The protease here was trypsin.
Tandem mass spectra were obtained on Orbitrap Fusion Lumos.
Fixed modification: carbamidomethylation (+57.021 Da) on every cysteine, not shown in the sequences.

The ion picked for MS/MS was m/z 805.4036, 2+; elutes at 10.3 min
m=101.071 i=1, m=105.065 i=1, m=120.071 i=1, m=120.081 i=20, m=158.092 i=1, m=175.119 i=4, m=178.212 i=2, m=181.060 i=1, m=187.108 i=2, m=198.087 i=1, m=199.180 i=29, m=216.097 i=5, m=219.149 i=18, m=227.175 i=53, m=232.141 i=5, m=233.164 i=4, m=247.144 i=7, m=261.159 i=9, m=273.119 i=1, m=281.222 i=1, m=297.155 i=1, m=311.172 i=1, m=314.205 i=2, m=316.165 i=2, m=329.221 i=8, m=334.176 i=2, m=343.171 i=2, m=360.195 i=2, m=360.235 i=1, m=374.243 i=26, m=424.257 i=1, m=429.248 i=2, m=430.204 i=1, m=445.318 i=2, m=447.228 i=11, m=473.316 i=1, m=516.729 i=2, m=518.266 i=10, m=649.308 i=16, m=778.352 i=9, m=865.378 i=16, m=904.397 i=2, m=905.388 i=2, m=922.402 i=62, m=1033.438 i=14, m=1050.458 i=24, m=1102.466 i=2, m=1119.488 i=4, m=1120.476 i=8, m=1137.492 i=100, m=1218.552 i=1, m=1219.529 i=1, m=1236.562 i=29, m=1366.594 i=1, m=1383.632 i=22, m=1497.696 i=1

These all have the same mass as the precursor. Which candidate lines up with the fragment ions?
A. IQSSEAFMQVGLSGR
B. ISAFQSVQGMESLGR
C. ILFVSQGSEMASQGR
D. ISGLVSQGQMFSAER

Answer: C
A count of matched b and y ions gives 2 for A, 2 for B, 16 for C and 1 for D.

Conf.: firm
Peak annotations: immonium Q (101.071); immonium F (120.081); y1-NH3 (158.092); y1 (175.119); internal VS (187.108); internal SQ-H2O (198.087); a2 (199.180); internal SQ (216.097); internal FV-CO (219.149); b2 (227.175); y2 (232.141); internal LF-CO (233.164); internal FV (247.144); internal LF (261.159); internal SQG (273.119); internal FVS-H2O (316.165); internal FVS (334.176); y3-NH3 (343.171); y3 (360.195); b3 (374.243); y4-NH3 (430.204); a4 (445.318); y4 (447.228); b4 (473.316); y10-H2O^2+ (516.729); y5 (518.266); y6 (649.308); y7 (778.352); y8 (865.378); y9-H2O (904.397); y9 (922.402); y10-NH3 (1033.438); y10 (1050.458); y11-H2O (1119.488); y11-NH3 (1120.476); y11 (1137.492); y12-H2O (1218.552); y12-NH3 (1219.529); y12 (1236.562); y13-NH3 (1366.594); y13 (1383.632)